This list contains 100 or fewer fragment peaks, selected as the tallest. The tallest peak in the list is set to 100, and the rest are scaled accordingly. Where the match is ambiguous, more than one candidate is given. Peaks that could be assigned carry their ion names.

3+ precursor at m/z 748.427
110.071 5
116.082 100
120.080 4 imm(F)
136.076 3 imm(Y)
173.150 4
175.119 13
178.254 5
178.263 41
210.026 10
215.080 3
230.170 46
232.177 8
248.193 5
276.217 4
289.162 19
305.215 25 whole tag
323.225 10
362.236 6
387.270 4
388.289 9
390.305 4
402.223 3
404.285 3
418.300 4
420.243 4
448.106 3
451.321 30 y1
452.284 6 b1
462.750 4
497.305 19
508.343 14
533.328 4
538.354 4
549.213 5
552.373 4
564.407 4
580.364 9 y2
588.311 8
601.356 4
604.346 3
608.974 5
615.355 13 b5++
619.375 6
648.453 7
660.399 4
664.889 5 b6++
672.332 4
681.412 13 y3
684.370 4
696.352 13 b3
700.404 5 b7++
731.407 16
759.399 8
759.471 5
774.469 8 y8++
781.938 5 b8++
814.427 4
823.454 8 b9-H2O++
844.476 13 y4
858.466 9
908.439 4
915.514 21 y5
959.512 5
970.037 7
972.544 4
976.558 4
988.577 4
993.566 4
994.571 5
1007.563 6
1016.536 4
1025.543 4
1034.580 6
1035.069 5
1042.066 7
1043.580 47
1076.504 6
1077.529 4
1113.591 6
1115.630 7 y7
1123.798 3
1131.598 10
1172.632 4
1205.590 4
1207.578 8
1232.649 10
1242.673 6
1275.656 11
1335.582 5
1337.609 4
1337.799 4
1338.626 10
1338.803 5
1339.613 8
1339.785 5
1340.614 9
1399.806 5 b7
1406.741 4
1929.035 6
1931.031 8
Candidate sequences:
1. (tmtpro)-FEDK(tmtpro)TVAYTEK(tmtpro) 90%
Modified residues: a TMTpro tag on the N-terminus, a TMTpro tag on K4 and a TMTpro tag on K11
Share of listed intensity explained: 21%
Bond coverage: 9 of 10
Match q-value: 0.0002
Protein: Protein disulfide-isomerase A3 (Pdia3, P27773)
Location: 215-225
Organism: Mus musculus
Order not fixed by the main ion series: E2-D3

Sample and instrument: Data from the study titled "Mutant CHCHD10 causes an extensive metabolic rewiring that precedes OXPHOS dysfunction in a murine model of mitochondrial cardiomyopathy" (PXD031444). Sample: Mus musculus. Experimental condition: material: heart. Proteins were subjected to digestion with trypsin. Instrument: Orbitrap Fusion Lumos (fragmentation by HCD).